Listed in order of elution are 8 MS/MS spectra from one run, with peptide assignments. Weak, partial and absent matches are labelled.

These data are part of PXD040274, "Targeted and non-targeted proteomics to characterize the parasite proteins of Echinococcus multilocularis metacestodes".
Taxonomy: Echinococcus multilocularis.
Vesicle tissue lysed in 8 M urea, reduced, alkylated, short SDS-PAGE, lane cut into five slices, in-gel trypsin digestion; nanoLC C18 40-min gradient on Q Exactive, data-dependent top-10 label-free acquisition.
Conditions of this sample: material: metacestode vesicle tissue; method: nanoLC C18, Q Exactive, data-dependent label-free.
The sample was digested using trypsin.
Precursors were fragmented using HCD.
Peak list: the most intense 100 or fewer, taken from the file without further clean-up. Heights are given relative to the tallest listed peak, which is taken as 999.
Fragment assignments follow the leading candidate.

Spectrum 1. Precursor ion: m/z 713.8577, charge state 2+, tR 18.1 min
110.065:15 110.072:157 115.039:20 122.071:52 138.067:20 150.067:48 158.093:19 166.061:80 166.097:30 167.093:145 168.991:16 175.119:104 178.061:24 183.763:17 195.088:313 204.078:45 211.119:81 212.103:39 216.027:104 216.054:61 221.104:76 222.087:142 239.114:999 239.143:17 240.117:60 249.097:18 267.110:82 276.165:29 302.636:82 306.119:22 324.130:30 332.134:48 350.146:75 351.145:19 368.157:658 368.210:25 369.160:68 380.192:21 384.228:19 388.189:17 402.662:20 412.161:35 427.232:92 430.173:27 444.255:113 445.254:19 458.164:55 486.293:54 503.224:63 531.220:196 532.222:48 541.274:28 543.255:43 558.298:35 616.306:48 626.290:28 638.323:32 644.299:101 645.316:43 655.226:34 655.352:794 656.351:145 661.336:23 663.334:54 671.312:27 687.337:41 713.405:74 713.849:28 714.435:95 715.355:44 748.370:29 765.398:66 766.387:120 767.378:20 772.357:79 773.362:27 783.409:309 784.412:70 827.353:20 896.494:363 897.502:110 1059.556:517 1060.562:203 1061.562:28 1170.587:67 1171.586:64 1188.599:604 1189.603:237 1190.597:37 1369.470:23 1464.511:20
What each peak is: 175.119 y(1) +R, 276.165 y(2) +T, 444.255 y(4) +PA, 558.298 y(5) +N, 655.352 y(6) +P, 783.409 y(7) +Q, 896.494 y(8) +L, 1059.556 y(9) +Y, 1188.599 y(10) +E, 663.334 y(11)^2 +H, 239.114 b(2) +TH, 368.157 b(3) +E, 531.220 b(4) +Y, 644.299 b(5) +L, 772.357 b(6) +Q, 158.093 y(1)-NH3, 427.232 y(4)-NH3, 541.274 y(5)-NH3, 638.323 y(6)-NH3, 765.398 y(7)-H2O, 766.387 y(7)-NH3, 1170.587 y(10)-H2O, 221.104 b(2)-H2O, 350.146 b(3)-H2O, 626.290 b(5)-H2O, 211.119 a(2), 503.224 a(4), 616.306 a(5), 212.103 internal PN, 249.097 internal HE-H2O, 267.110 internal HE, 380.192 internal PNPA, 412.161 internal HEY-H2O, 430.173 internal HEY, 543.255 internal HEYL, 110.072 imm H, 240.117 b(2) 13C, 369.160 b(3) 13C, 445.254 y(4) 13C, 532.222 b(4) 13C, 656.351 y(6) 13C, 773.362 b(6) 13C, 784.412 y(7) 13C, 897.502 y(8) 13C, 1060.562 y(9) 13C, 1061.562 y(9) 13C2, 1171.586 y(10)-H2O 13C, 1189.603 y(10) 13C, 1190.597 y(10) 13C2
Candidate sequences:
1. THEYLQPNPATR, 99%
Monoisotopic mass: 1425.7001 Da; From protein: Sh3 containing grb2 protein 3 (EmuJ_000903800, A0A068YDL5); Residues: 54-65; Residues the ladder does not order: P9-A10

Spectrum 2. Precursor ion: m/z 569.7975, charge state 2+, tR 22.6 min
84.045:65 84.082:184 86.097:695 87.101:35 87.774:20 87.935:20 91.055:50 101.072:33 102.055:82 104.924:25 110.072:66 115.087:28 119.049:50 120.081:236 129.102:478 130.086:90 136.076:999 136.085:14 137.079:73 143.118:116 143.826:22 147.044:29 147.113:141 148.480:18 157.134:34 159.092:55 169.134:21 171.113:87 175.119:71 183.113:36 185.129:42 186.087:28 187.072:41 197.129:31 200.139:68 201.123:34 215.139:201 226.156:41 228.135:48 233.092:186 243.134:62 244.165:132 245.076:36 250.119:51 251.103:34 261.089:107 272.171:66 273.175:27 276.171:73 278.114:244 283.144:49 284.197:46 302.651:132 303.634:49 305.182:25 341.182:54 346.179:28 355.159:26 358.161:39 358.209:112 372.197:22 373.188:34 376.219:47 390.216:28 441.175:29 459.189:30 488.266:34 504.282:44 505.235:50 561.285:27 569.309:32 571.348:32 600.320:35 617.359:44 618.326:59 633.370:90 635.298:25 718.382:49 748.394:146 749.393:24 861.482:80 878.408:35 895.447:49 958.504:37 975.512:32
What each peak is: 147.113 y(1) +K, 244.165 y(2) +P, 358.209 y(3) +N, 633.370 y(5) +FK, 748.394 y(6) +D, 861.482 y(7) +L, 488.266 y(8)^2 +N, 278.114 b(2) +YN, 129.102 y(1)-H2O, 130.086 y(1)-NH3, 226.156 y(2)-H2O, 341.182 y(3)-NH3, 958.504 y(8)-NH3, 261.089 b(2)-NH3, 373.188 b(3)-H2O, 878.408 b(7)-NH3, 250.119 a(2), 561.285 precursor-NH3^2, 200.139 internal NL-CO, 228.135 internal NL, 276.171 internal FK, 390.216 internal FKN, 504.282 internal LDFK, 84.082 imm K-NH3, 86.097 imm L/I, 120.081 imm F, 136.076 imm Y, 87.101 imm L/I 13C, 137.079 imm Y 13C, 749.393 y(6) 13C
Candidate sequences:
1. YNLDFKNPK, 99%
Monoisotopic mass: 1137.5819 Da; From protein: Enolase (EmuJ_000514200, A0A068Y6F2); Residues: 257-265; Residues the ladder does not order: F5-K6

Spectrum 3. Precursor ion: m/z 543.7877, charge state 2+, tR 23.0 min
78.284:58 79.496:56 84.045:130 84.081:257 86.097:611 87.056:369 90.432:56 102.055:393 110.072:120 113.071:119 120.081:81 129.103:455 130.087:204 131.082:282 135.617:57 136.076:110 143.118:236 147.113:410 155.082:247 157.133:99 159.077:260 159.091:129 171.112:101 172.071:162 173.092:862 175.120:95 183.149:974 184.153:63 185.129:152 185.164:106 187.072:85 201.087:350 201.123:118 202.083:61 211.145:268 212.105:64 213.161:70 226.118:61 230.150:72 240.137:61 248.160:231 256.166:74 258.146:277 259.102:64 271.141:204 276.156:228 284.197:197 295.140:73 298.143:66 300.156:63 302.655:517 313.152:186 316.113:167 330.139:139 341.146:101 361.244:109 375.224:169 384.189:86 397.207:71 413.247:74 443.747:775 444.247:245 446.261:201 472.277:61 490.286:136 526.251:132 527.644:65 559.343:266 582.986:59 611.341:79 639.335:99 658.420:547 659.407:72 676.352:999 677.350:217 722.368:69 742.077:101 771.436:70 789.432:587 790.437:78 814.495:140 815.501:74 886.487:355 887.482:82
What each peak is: 147.113 y(1) +K, 248.160 y(2) +T, 361.244 y(3) +L, 490.286 y(4) +E, 676.352 y(6) +GE, 789.432 y(7) +L, 886.487 y(8) +P, 443.747 y(8)^2, 201.087 b(2) +AE, 298.143 b(3) +P, 129.103 y(1)-H2O, 130.087 y(1)-NH3, 230.150 y(2)-H2O, 472.277 y(4)-H2O, 173.092 a(2), 300.156 internal LGE, 316.113 internal GEE, 397.207 internal EPLG, 526.251 internal PLGEE, 639.335 internal PLGEEL, 84.045 imm E-H2O, 84.081 imm K-NH3, 86.097 imm L/I, 102.055 imm E, 444.247 y(8)^2 13C, 677.350 y(6) 13C, 790.437 y(7) 13C, 887.482 y(8) 13C
Candidate sequences:
1. AEPLGEELTK, 99%
Monoisotopic mass: 1085.5605 Da; From protein: Elongation factor 2 (EmuJ_000865300, A0A068Y960); Residues: 598-607; Residues the ladder does not order: A1-E2, G5-E6
Looks chimeric with: ASNGVVLAVEK (2+), giving 159.077 b(2), 276.156 y(2), 330.139 b(4), 375.224 y(3), 446.261 y(4), 559.343 y(5)

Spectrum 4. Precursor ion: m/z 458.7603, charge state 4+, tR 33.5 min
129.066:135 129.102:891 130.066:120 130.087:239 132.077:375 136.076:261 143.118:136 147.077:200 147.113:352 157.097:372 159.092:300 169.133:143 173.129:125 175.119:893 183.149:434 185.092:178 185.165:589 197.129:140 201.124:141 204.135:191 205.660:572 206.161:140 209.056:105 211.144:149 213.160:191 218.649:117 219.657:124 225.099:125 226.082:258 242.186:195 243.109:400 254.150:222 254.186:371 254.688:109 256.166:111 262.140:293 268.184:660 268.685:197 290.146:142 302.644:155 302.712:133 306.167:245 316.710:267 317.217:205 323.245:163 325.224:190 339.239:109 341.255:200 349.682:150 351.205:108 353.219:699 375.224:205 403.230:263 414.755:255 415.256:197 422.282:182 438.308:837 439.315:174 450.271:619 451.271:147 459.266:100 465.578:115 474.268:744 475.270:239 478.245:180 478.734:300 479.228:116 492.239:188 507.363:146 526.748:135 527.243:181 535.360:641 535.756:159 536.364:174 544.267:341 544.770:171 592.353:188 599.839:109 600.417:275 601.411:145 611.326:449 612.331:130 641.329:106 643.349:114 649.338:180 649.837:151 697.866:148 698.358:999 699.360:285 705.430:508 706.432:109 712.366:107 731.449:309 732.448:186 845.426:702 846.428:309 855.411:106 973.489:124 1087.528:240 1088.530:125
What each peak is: 175.119 y(1) +R, 290.146 y(2) +D, 403.230 y(3) +L, 474.268 y(4) +A, 611.326 y(5) +H, 306.167 y(5)^2, 698.358 y(6) +S, 349.682 y(6)^2, 845.426 y(7) +F, 973.489 y(8) +Q, 1087.528 y(9) +N, 544.267 y(9)^2, 649.338 y(11)^2 +PI, 697.866 y(12)^2 +P, 465.578 y(12)^3, 242.186 b(2) +LK, 341.255 b(3) +V, 438.308 b(4) +P, 219.657 b(4)^2, 535.360 b(5) +P, 268.184 b(5)^2, 316.710 b(6)^2 +P, 478.245 y(8)-H2O^2, 478.734 y(8)-NH3^2, 535.756 y(9)-NH3^2, 323.245 b(3)-H2O, 211.144 b(4)-NH3^2, 507.363 a(5), 325.224 internal KVP, 268.685 b(5)^2 13C, 439.315 b(4) 13C, 475.270 y(4) 13C, 536.364 b(5) 13C, 544.770 y(9)^2 13C, 612.331 y(5) 13C, 649.837 y(11)^2 13C, 699.360 y(6) 13C, 846.428 y(7) 13C, 1088.530 y(9) 13C
Candidate sequences:
1. LKVPPPINQFSHALDR, 99%
Monoisotopic mass: 1831.0105 Da; From protein: 60S ribosomal protein L7a (EmuJ_000887400, A0A068YD67); Residues: 105-120; Residues the ladder does not order: L1-K2

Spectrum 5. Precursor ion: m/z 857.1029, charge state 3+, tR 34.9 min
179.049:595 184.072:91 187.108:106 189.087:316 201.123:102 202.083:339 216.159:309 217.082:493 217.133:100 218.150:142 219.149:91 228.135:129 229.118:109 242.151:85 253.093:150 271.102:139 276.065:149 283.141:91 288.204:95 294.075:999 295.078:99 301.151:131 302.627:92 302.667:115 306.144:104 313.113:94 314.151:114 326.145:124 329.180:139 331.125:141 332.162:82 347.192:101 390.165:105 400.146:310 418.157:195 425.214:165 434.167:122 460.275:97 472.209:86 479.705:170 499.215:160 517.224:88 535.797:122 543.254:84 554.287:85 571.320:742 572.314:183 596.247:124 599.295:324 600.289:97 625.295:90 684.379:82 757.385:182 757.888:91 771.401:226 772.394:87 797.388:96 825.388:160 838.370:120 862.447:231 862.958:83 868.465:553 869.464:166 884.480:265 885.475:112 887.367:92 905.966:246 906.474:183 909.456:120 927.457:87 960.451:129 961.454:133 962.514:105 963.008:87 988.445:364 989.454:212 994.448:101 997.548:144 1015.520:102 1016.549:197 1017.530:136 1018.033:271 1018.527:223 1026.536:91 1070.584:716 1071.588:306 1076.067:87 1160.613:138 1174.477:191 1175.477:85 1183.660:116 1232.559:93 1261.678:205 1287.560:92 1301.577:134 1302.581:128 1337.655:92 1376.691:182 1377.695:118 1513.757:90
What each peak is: 288.204 y(2) +LR, 1070.584 y(9), 535.797 y(9)^2, 1183.660 y(10) +I, 596.247 b(6), 887.367 b(8) +YQ, 479.705 b(9)^2 +A, 1174.477 b(11) +TD, 1287.560 b(12) +L, 1071.588 y(9) 13C, 1175.477 b(11) 13C
Candidate sequences:
1. HASGDQYQATDLVIPEEGKLELR, 90%
Monoisotopic mass: 2568.2820 Da; Residues the ladder does not order: H1-Q6, Y7-Q8, T10-D11, P15-E21, L22-R23

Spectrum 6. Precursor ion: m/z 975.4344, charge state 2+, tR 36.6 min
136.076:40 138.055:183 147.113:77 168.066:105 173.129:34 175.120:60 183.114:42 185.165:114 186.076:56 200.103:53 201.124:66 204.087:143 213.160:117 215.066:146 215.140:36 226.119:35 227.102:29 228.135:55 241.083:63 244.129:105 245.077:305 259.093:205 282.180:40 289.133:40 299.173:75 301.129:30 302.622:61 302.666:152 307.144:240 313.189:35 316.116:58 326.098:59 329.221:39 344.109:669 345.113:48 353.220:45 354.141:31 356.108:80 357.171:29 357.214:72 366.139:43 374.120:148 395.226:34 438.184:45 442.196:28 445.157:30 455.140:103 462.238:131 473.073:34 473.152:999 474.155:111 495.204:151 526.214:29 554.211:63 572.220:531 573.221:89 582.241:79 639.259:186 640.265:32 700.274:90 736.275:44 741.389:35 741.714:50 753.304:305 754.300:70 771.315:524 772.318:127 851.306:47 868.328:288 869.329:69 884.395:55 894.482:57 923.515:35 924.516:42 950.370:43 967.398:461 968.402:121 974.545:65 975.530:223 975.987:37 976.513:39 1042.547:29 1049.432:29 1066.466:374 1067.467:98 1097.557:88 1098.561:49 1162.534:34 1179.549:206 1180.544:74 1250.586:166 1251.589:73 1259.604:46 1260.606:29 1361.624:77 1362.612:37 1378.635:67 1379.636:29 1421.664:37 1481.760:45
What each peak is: 147.113 y(1) +K, 307.144 y(2) +C(+57.02), 438.184 y(3) +M, 495.204 y(4) +G, 582.241 y(5) +S, 639.259 y(6) +G, 753.304 y(7) +N, 868.328 y(8) +D, 967.398 y(9) +V, 1066.466 y(10) +V, 1179.549 y(11) +L, 1250.586 y(12) +A, 1378.635 y(13) +Q, 215.066 b(2) +(+42.01)-GD, 344.109 b(3) +E, 473.152 b(4) +E, 572.220 b(5) +V, 700.274 b(6) +Q, 771.315 b(7) +A, 884.395 b(8) +L, 289.133 y(2)-H2O, 736.275 y(7)-NH3, 851.306 y(8)-NH3, 950.370 y(9)-NH3, 1049.432 y(10)-NH3, 1361.624 y(13)-NH3, 326.098 b(3)-H2O, 455.140 b(4)-H2O, 554.211 b(5)-H2O, 316.116 a(3), 445.157 a(4), 185.165 internal LV-CO, 200.103 internal QA, 213.160 internal LV, 228.135 internal VQ, 241.083 internal EE-H2O, 245.077 internal DE, 259.093 internal EE, 299.173 internal VQA, 313.189 internal QAL, 356.108 internal DEE-H2O, 374.120 internal DEE, 345.113 b(3) 13C, 474.155 b(4) 13C, 573.221 b(5) 13C, 640.265 y(6) 13C, 754.300 y(7) 13C, 772.318 b(7) 13C, 869.329 y(8) 13C, 968.402 y(9) 13C, 1067.467 y(10) 13C, 1180.544 y(11) 13C, 1251.589 y(12) 13C, 1379.636 y(13) 13C
Candidate sequences:
1. (+42.01)-GDEEVQALVVDNGSGMC(+57.02)K, 99%
Monoisotopic mass: 1948.8506 Da; Residues the ladder does not order: G1-D2
Looks chimeric with: TAALIPGDGIGPEISNAVQK (2+), giving 244.129 b(3), 357.214 b(4), 1042.547 y(10), 1481.760 y(15)

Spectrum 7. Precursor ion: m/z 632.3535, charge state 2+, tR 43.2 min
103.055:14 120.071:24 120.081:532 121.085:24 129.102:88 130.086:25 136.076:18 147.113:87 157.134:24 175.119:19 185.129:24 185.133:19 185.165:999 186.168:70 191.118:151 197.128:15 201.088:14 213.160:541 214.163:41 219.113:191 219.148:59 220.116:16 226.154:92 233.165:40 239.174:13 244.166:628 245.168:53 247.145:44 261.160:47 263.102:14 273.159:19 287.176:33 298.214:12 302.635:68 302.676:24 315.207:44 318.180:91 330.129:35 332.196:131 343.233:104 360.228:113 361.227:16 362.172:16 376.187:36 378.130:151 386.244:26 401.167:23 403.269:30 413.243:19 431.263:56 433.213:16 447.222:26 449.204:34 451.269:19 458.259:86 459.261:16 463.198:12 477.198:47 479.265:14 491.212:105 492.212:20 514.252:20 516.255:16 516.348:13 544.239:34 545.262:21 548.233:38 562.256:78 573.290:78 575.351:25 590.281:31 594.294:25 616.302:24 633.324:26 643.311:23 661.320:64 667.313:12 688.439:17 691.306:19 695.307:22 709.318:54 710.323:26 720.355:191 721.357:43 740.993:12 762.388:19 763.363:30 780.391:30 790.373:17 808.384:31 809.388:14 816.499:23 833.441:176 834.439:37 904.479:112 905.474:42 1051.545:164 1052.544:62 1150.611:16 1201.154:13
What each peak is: 147.113 y(1) +K, 431.263 y(4) +QVG, 1051.545 y(9), 1150.611 y(10) +V, 213.160 b(2) +LV, 833.441 b(7), 129.102 y(1)-H2O, 130.086 y(1)-NH3, 185.165 a(2), 136.076 imm Y, 186.168 a(2) 13C, 214.163 b(2) 13C, 834.439 b(7) 13C, 1052.544 y(9) 13C
Candidate sequences:
1. LVYNELTQVGK, 75%
Looks chimeric with: IVEALIDQAQQLTLVSR (3+), giving 175.119 y(1), 413.243 b(4), 575.351 y(5), 688.439 y(6), 816.499 y(7)

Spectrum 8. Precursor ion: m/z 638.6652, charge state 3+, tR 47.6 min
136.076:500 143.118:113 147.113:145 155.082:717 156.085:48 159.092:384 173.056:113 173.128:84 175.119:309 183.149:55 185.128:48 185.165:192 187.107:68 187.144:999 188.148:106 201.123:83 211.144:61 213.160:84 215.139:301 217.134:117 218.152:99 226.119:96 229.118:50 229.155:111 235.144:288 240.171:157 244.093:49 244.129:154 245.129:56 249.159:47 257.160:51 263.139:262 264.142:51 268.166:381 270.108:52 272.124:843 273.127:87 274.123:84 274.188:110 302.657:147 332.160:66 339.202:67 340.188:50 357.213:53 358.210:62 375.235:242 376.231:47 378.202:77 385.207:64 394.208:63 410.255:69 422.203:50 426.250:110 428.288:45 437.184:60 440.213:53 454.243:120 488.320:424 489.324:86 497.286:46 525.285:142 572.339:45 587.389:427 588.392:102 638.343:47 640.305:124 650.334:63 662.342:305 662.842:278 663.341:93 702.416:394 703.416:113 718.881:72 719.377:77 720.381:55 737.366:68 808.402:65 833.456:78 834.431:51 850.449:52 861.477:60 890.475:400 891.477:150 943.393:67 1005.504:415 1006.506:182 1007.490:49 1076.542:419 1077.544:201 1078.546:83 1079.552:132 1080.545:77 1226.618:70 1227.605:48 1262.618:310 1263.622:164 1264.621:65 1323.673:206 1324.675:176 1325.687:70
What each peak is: 175.119 y(1) +R, 274.188 y(2) +V, 375.235 y(3) +T, 488.320 y(4) +L, 587.389 y(5) +V, 702.416 y(6) +D, 833.456 y(7) +M, 890.475 y(8) +G, 1005.504 y(9) +D, 1076.542 y(10) +A, 1262.618 y(11) +W, 173.056 b(2) +GD, 272.124 b(3) +V, 385.207 b(4) +I, 257.160 y(2)-NH3, 358.210 y(3)-NH3, 244.129 a(3), 357.213 a(4), 244.093 internal ADG, 268.166 internal IPG, 454.243 internal PGIW, 525.285 internal PGIWA, 640.305 internal PGIWAD, 159.092 imm W, 273.127 b(3) 13C, 489.324 y(4) 13C, 588.392 y(5) 13C, 703.416 y(6) 13C, 891.477 y(8) 13C, 1006.506 y(9) 13C, 1077.544 y(10) 13C, 1078.546 y(10) 13C2, 1263.622 y(11) 13C, 1264.621 y(11) 13C2
Candidate sequences:
1. GDVIPGIWADGMDVLTVR, 99%
Monoisotopic mass: 1912.9717 Da; From protein: Pyruvate dehydrogenase E1 component subunit alpha (A0A068Y8I5); Residues: 239-256; Residues the ladder does not order: G1-D2, P5-I7